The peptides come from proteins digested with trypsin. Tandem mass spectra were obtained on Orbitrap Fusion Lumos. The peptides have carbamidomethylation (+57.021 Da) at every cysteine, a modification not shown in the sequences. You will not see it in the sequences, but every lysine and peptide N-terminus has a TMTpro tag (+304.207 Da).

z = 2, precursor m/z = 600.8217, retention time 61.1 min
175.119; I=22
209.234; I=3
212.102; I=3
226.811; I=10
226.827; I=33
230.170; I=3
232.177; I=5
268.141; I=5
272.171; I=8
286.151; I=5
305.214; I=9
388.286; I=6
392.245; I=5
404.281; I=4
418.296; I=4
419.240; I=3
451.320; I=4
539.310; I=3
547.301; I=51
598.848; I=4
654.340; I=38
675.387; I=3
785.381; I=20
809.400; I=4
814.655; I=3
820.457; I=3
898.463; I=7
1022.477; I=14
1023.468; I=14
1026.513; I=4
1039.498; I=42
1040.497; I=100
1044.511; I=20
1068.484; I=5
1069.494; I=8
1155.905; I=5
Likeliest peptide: SFDMLQR (0.99)
Modified residues: only the fixed ones
Theoretical neutral mass: 1199.6293 Da
Share of listed intensity explained: 35%
Precursor neutral mass: 1199.629 Da
Stretches of unproven order: none
Fragment annotation:
ion	m/z
y1	175.119
y2-NH3	286.151
intact tag	305.214
b1	392.245
b2	539.310
y4	547.301
b3	654.340
b4	785.381
y6	809.400
b5	898.463
b6	1026.513